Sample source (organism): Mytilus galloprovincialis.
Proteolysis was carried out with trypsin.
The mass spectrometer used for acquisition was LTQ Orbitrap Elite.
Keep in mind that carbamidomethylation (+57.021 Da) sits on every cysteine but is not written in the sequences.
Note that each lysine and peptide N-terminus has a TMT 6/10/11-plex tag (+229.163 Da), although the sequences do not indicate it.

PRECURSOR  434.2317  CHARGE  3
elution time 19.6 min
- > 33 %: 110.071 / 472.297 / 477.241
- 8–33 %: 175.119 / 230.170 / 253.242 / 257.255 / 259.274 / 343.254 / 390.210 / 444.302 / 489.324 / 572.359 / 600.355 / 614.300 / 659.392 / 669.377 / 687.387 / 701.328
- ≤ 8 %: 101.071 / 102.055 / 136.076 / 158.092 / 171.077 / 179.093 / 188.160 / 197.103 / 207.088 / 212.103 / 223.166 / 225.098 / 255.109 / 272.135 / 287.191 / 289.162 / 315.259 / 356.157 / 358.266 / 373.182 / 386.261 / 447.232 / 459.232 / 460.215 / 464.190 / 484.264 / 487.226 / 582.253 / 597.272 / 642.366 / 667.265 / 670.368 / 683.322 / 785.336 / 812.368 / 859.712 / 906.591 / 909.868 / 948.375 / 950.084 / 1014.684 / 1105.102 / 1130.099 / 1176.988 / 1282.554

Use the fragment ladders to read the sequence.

At charge 3+, a precursor m/z of 434.2317 gives a neutral mass of 1299.673 Da.

y series | from C-terminus | start H2O + H+ (19.018):
y1 175.119: +156.101 = R
y2 289.162: +114.043 = N
y3 390.210: +101.048 = T
y4 477.241: +87.031 = S
y5 614.300: +137.059 = H
y6 701.328: +87.028 = S
Remaining mass between the last y ion and MH+: 599.35 = residues left unassigned

Stepping through the b ions from the N-terminus, beginning from a proton (1.007):
b1 343.254: +342.247 = L/I with the terminal +229.16
b2 472.297: +129.043 = E
b3 600.355: +128.058 = Q
b4 687.387: +87.032 = S

The peptide assignment is LEQSHSTNR, for which the calculated mass is 1299.673 Da. These steps cannot tell L from I.

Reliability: 0.99
Peak labels:
ion	m/z
y1	175.119
y2	289.162
y3	390.210
y4	477.241
y5	614.300
y6	701.328
b1	343.254
b2	472.297
b3	600.355
b4	687.387
y1-NH3	158.092
y2-NH3	272.135
y3-NH3	373.182
y4-H2O	459.232
y4-NH3	460.215
y5-NH3	597.272
y6-H2O	683.322
y7-NH3	812.368
b4-H2O	669.377
a1	315.259
a2	444.302
a3	572.359
a4	659.392
int(SH-CO)	197.103
int(SH-H2O)	207.088
int(SH)	225.098
Q immonium	101.071
E immonium	102.055
H immonium	110.071
intact tag	230.170